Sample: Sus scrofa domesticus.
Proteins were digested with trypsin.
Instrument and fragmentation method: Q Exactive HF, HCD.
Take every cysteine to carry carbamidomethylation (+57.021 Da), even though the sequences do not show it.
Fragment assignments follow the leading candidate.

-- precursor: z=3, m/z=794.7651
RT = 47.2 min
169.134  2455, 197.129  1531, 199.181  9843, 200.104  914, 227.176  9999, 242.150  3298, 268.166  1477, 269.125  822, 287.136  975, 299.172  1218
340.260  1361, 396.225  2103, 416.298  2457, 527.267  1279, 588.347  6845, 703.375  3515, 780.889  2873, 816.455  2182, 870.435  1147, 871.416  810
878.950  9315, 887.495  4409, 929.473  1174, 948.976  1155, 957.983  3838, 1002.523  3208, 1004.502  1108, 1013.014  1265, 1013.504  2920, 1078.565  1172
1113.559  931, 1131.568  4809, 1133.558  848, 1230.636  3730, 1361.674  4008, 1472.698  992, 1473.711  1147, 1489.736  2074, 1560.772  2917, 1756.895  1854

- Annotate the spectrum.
  416.298 y(3), 588.347 y(5), 703.375 y(6), 816.455 y(7), 887.495 y(8), 1002.523 y(9), 1131.568 y(10), 1230.636 y(11), 1361.674 y(12), 1489.736 y(13), 1560.772 y(14), 780.889 y(14)²⁺, 1756.895 y(16), 878.950 y(16)²⁺, 929.473 y(17)²⁺, 957.983 y(18)²⁺, 1078.565 y(20)²⁺, 227.176 b(2), 340.260 b(3), 1113.559 y(10)-H2O, 1472.698 y(13)-NH3, 870.435 y(16)-NH3²⁺, 948.976 y(18)-H2O²⁺, 1013.014 y(19)-H2O²⁺, 1013.504 y(19)-NH3²⁺, 199.181 a(2), 169.134 internal PV-CO, 197.129 internal PV, 200.104 internal AQ, 242.150 internal LQ, 268.166 internal PVA, 269.125 internal QGT-H2O, 287.136 internal QGT, 299.172 internal LQG, 396.225 internal PVAQ, 527.267 internal PVAQM, 1473.711 y(13)-NH3 M+1

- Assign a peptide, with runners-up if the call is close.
  1) ILLQGTPVAQMVEDAIDGDRLK, 0.99

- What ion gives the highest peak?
  m/z 227.176 is b(2): the first 2 residues (IL), charge 1+.

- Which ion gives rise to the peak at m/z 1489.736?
  m/z 1489.736 is assigned as y(13), that is, the last 13 residues (QMVEDAIDGDRLK), charge 1+.

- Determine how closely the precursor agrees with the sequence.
  Compared with the calculated m/z (794.7614), the error amounts to +4.6 ppm.